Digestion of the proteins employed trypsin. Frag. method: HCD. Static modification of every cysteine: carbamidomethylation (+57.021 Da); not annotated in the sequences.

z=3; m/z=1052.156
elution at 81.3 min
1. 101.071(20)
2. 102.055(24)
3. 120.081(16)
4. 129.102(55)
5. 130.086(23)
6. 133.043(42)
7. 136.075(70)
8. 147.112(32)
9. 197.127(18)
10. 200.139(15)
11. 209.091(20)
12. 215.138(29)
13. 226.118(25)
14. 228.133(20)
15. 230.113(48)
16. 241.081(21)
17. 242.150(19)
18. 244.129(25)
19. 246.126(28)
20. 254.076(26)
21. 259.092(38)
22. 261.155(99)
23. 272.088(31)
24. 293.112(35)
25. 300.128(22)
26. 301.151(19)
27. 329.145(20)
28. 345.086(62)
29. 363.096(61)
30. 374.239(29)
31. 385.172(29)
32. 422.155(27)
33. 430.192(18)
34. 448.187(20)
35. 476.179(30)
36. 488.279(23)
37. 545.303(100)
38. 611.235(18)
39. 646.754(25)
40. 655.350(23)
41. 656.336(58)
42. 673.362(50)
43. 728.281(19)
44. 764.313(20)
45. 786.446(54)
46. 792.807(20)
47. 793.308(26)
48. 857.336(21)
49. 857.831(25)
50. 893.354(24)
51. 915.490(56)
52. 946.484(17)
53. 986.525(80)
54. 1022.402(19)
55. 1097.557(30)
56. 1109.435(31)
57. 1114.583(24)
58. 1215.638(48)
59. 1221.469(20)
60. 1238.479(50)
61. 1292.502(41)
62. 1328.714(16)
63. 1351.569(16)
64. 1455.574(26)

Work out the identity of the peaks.
147.112 y1, 261.155 y2, 374.239 y3, 488.279 y4, 545.303 y5, 673.362 y6, 786.446 y7, 915.490 y8, 986.525 y9, 1114.583 y10, 1215.638 y11, 1328.714 y12, 363.096 b3, 476.179 b4, 1221.469 b10, 611.235 b10(2+), 1292.502 b11, 646.754 b11(2+), 1455.574 b12, 728.281 b12(2+), 792.807 b13(2+), 857.336 b14(2+), 129.102 y1-18, 130.086 y1-17, 244.129 y2-17, 656.336 y6-17, 1097.557 y10-17, 345.086 b3-18, 448.187 a4, 197.127 LT-18 internal, 200.139 NI-28 internal, 215.138 LT internal, 228.133 NI internal, 230.113 TQ internal, 241.081 EE-18 internal, 242.150 IQ internal, 259.092 EE internal, 293.112 YE internal, 300.128 QGN internal, 301.151 TQA internal, 329.145 QAE internal, 422.155 YEE internal, 430.192 TQAE internal, 101.071 Imm-Q, 102.055 Imm-E, 133.043 Imm-C(cam), 136.075 Imm-Y, 793.308 b13(2+)+i, 857.831 b14(2+)+i

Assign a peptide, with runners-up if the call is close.
N[+0.9840]SCISEEERDAYEELLTQAEIQGNINK, probability 0.99

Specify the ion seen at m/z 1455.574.
The annotation at m/z 1455.574 is b12, which stands for the first 12 residues (NSCISEEERDAY), charge 1+.